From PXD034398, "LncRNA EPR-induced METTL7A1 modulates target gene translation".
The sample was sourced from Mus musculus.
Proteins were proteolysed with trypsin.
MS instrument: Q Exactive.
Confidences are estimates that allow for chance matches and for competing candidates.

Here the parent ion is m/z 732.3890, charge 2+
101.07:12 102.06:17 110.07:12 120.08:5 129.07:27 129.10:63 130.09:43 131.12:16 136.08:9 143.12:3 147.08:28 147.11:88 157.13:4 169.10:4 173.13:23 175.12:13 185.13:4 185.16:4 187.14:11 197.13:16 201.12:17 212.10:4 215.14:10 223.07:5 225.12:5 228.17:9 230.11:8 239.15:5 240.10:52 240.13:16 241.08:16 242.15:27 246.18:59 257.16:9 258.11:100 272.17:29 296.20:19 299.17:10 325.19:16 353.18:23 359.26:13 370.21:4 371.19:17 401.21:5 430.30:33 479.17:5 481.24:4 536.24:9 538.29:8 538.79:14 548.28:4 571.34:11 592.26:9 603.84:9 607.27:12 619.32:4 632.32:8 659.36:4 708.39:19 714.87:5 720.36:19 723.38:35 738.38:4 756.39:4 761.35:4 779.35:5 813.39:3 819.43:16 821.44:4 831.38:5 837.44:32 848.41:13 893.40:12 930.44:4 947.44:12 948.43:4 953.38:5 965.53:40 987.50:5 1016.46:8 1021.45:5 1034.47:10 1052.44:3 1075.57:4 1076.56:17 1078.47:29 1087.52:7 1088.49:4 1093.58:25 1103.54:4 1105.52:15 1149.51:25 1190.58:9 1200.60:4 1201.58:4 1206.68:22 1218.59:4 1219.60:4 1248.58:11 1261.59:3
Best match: EQIQKEYDALVK
Chance of being right: 99%
Modifications: none
Monoisotopic mass: 1462.7668 Da
Matched intensity: 63%
Backbone bonds with an ion: 9 of 11
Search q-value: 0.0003
Protein: Unconventional myosin-VI (Myo6, Q64331)
Location: 893-904
Precursor neutral mass: 1462.763 Da
Labelled peaks: 101.07 (Imm-Q), 102.06 (a1), 129.10 (y1-H2O), 130.09 (y1-NH3), 136.08 (Imm-Y), 147.11 (y1), 157.13 (int(AL-CO)), 185.13 (int(AL)), 228.17 (y2-H2O), 230.11 (a2), 240.10 (b2-H2O), 241.08 (b2-NH3), 242.15 (int(QI)), 246.18 (y2), 257.16 (int(QK)), 258.11 (b2), 353.18 (b3-H2O), 359.26 (y3), 370.21 (int(QIQ)), 371.19 (b3), 430.30 (y4), 481.24 (b4-H2O), 538.29 (y9-H2O 2+), 538.79 (y9-NH3 2+), 603.84 (y10 2+), 659.36 (y11-NH3 2+), 708.39 (y6), 723.38 (prec-H2O 2+), 738.38 (b6-H2O), 756.39 (b6), 819.43 (y7-H2O), 837.44 (y7), 965.53 (y8), 1016.46 (b8-H2O), 1034.47 (b8), 1075.57 (y9-H2O), 1076.56 (y9-NH3), 1087.52 (b9-H2O), 1088.49 (b9-NH3), 1093.58 (y9), 1105.52 (b9), 1200.60 (b10-H2O), 1201.58 (b10-NH3), 1206.68 (y10), 1218.59 (b10), 1219.60 (b10 isotope)